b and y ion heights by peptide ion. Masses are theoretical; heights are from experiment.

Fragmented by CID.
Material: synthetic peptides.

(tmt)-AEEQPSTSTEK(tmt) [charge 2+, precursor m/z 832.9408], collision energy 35
```text
(301.2073 7) b1
(376.2757 15) y1
(430.2499 21) b2
(489.7689 1) y7^2
(505.3183 5) y2
(559.2925 35) b3
(606.3660 8) y3
(687.3511 65) b4
(693.3980 13) y4
(784.4039 6) b5
(794.4457 9) y5
(871.4359 4) b6
(881.4777 9) y6
(972.4836 4) b7
(978.5305 100) y7
(1059.5156 3) b8
(1106.5891 12) y8
(1160.5632 2) b9
(1235.6317 14) y9
(1289.6058 10) b10
(1364.6743 8) y10
```

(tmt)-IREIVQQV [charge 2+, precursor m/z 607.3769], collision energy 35
```text
(246.1448 1) y2
(343.2543 2) b1
(371.2447 2) b4^2
(420.7789 4) b5^2
(473.2718 2) y4
(484.8082 21) b6^2
(499.3554 36) b2
(548.8375 100) b7^2
(586.3559 3) y5
(628.3979 3) b3
(741.4821 4) b4
(840.5505 11) b5
(871.4996 4) y7
(968.6090 15) b6
```

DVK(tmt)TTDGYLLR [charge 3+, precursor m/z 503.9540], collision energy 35
```text
(175.1190 10) y1
(201.1472 1) y3^2
(215.1026 10) b2
(286.6839 12) b3^2
(288.2030 7) y2
(337.2077 20) b4^2
(368.7030 3) y6^2
(387.7316 37) b5^2
(401.2871 16) y3
(419.2269 10) y7^2
(445.2451 35) b6^2
(469.7507 13) y8^2
(473.7558 10) b7^2
(555.2875 9) b8^2
(564.3504 8) y4
(572.3605 30) b3
(611.8295 10) b9^2
(621.3719 31) y5
(648.3797 33) y9^2
(668.3715 19) b10^2
(673.4082 8) b4
(736.3988 100) y6
(774.4559 1) b5
(837.4465 21) y7
(938.4942 6) y8
```

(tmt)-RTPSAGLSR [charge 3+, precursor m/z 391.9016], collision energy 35
```text
(131.5791 8) y2^2
(175.1190 46) y1
(193.6393 21) b1^2
(244.1631 21) b2^2
(252.1505 5) y5^2
(262.1510 23) y2
(292.6895 5) b3^2
(295.6665 5) y6^2
(336.2055 23) b4^2
(344.1928 26) y7^2
(371.7241 33) b5^2
(375.2350 38) y3
(400.2348 26) b6^2
(432.2565 97) y4
(456.7769 79) b7^2
(487.3190 41) b2
(500.2929 100) b8^2
(503.2936 64) y5
(590.3256 21) y6
(687.3784 36) y7
(788.4261 3) y8
(799.4623 5) b6
```

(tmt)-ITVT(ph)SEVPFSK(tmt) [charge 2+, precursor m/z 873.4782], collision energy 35
```text
(343.2543 17) b1
(376.2757 92) y1
(444.3019 11) b2
(463.3078 10) y2
(468.2736 3) y6^2
(511.7896 3) y7^2
(543.3704 16) b3
(602.2966 21) y8^2
(610.3762 6) y3
(651.8308 6) y9^2
(702.3547 16) y10^2
(707.4290 100) y4
(724.3844 10) b4
(806.4974 56) y5
(811.4164 25) b5
(935.5400 16) y6
(940.4590 16) b6
(1022.5720 56) y7
(1039.5275 56) b7
(1136.5802 5) b8
(1203.5859 5) y8
(1283.6486 3) b9
(1302.6544 2) y9
(1370.6807 17) b10
(1403.7020 13) y10
```

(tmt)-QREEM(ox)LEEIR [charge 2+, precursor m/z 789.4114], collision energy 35
```text
(288.2030 100) y2
(330.1898 2) y5^2
(358.2288 4) b1
(417.2456 29) y3
(514.3299 14) b2
(532.7501 5) y8^2
(546.2882 7) y4
(581.2922 4) b7^2
(610.8006 6) y9^2
(643.3725 24) b3
(645.8135 13) b8^2
(659.3723 9) y5
(702.3555 17) b9^2
(772.4151 65) b4
(806.4077 16) y6
(919.4505 3) b5
(935.4503 5) y7
(1032.5345 3) b6
(1064.4928 11) y8
(1161.5771 27) b7
(1220.5940 1) y9
(1290.6198 92) b8
(1403.7039 21) b9
```

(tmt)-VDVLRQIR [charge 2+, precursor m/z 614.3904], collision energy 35
```text
(175.1190 4) y1
(288.2030 4) y2
(329.2386 10) b1
(392.7612 27) y6^2
(406.7632 8) b5^2
(416.2616 12) y3
(444.2656 100) b2
(450.2747 8) y7^2
(470.7925 10) b6^2
(527.3345 19) b7^2
(543.3340 10) b3
(572.3627 4) y4
(656.4180 8) b4
(685.4468 4) y5
(784.5152 62) y6
(812.5192 8) b5
(899.5421 8) y7
(940.5778 4) b6
(1053.6617 25) b7
```

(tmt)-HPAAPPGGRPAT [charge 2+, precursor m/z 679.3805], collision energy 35
```text
(288.1554 1) y3
(367.2291 43) b1
(376.7061 1) y8^2
(535.3190 16) b3
(606.3561 22) b4
(619.8514 8) b11^2
(655.3522 2) y7
(752.4050 22) y8
(823.4421 5) y9
(894.4792 2) y10
(991.5320 100) y11
```

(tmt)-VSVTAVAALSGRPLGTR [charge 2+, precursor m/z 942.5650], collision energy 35
```text
(329.2386 33) b1
(416.2707 38) b2
(446.2722 4) y4
(514.3040 4) y10^2
(515.3391 38) b3
(543.3250 88) y5
(599.3568 4) y12^2
(616.3867 50) b4
(671.4062 29) b12^2
(685.3992 8) y14^2
(687.4238 100) b5
(699.4260 8) y6
(719.9326 8) b13^2
(734.9333 12) y15^2
(756.4475 21) y7
(776.4746 12) b14^2
(778.4493 17) y16^2
(786.4922 96) b6
(804.9854 8) b15^2
(843.4796 21) y8
(855.5092 62) b16^2
(857.5294 83) b7
(928.5665 67) b8
(956.5636 4) y9
(1027.6007 17) y10
(1041.6505 54) b9
(1098.6378 21) y11
(1128.6826 25) b10
(1185.7041 4) b11
(1197.7062 17) y12
(1268.7433 12) y13
(1341.8052 71) b12
(1369.7910 8) y14
(1468.8595 4) y15
(1555.8915 12) y16
(1710.0111 25) b16
```

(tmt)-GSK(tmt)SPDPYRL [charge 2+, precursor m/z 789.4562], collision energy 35
```text
(515.8003 5) b6^2
(548.3191 86) y4
(646.3640 1) y9^2
(723.9089 6) b9^2
(731.4816 2) b3
(818.5136 2) b4
(1030.5934 100) b6
```

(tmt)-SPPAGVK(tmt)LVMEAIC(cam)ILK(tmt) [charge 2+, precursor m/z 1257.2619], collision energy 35
```text
(376.2757 3) y1
(489.3598 3) y2
(602.4438 2) y3
(738.4348 1) b6
(762.4745 6) y4
(784.4677 1) b11^2
(819.9863 3) b12^2
(875.5586 2) y5
(876.5283 4) b13^2
(888.5482 2) y11^2
(938.0824 1) y12^2
(946.5957 5) y6
(956.5436 4) b14^2
(966.5931 3) y13^2
(1002.1117 2) y14^2
(1013.0857 2) b15^2
(1050.6381 4) y15^2
(1069.6277 4) b16^2
(1075.6383 3) y7
(1095.6926 4) b7
(1099.1644 100) y16^2
(1206.6787 6) y8
(1208.7767 7) b8
(1305.7472 3) y9
(1307.8451 4) b9
(1418.8313 4) y10
(1438.8856 2) b10
(1567.9282 5) b11
(1638.9653 3) b12
(1752.0494 5) b13
(1776.0891 3) y11
(1912.0801 1) b14
(1932.1791 2) y13
```

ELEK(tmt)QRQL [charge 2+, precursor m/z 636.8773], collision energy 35
```text
(243.1339 6) b2
(260.1605 5) y2
(365.2209 1) b4^2
(372.1765 5) b3
(416.2616 8) y3
(429.2502 1) b5^2
(451.2927 100) y5^2
(507.3007 80) b6^2
(515.8140 27) y6^2
(544.3202 24) y4
(571.3300 87) b7^2
(572.3560 91) y7^2
(729.4344 10) b4
(857.4930 9) b5
(901.5781 7) y5
(1013.5941 5) b6
(1030.6206 2) y6
```

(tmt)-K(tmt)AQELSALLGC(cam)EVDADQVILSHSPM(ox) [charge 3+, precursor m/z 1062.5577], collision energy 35
```text
(350.1380 4) y3
(393.7655 3) b3^2
(458.2868 9) b4^2
(487.1969 5) y4
(514.2657 8) y9^2
(514.8289 4) b5^2
(558.3448 24) b6^2
(571.7792 1) y10^2
(574.2290 13) y5
(587.4281 4) b1
(593.8635 51) b7^2
(650.4055 59) b8^2
(658.4652 3) b2
(687.3130 22) y6
(706.9475 64) b9^2
(735.4583 29) b10^2
(786.5238 3) b3
(800.3971 16) y7
(815.4736 17) b11^2
(858.8820 7) y15^2
(879.9949 43) b12^2
(887.3928 6) y16^2
(899.4655 7) y8
(915.5664 17) b4
(929.5291 80) b13^2
(943.9348 6) y17^2
(987.0425 93) b14^2
(1000.4768 5) y18^2
(1022.5611 47) b15^2
(1027.5240 12) y9
(1028.6505 15) b5
(1035.9954 10) y19^2
(1079.5114 22) y20^2
(1115.6825 6) b6
(1136.0535 3) y21^2
(1142.5510 14) y10
(1144.1039 29) b17^2
(1186.7196 12) b7
(1193.6381 81) b18^2
(1200.5747 3) y22^2
(1213.5881 15) y11
(1250.1801 100) b19^2
(1264.6040 4) y23^2
(1299.8037 17) b8
(1306.7222 64) b20^2
(1328.6151 31) y12
(1350.2382 21) b21^2
(1412.8877 16) b9
(1418.7676 14) b22^2
(1427.6835 12) y13
(1462.2836 36) b23^2
(1469.9092 7) b10
(1556.7261 5) y14
(1629.9398 2) b11
(1716.7567 4) y15
(1758.9824 2) b12
(1773.7782 14) y16
(1858.0508 1) b13
(1886.8623 4) y17
(1973.0778 1) b14
```

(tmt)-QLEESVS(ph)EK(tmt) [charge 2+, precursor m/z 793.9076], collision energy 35
```text
(358.2288 30) b1
(376.2757 75) y1
(386.1962 7) y4^2
(471.3128 29) b2
(505.3183 91) y2
(558.7548 7) y7^2
(600.3555 51) b3
(615.2968 4) y8^2
(672.3167 23) y3
(729.3980 100) b4
(771.3851 18) y4
(816.4301 22) b5
(858.4171 28) y5
(915.4985 34) b6
(987.4597 4) y6
(1082.4968 6) b7
(1116.5023 3) y7
(1211.5394 12) b8
(1229.5864 21) y8
```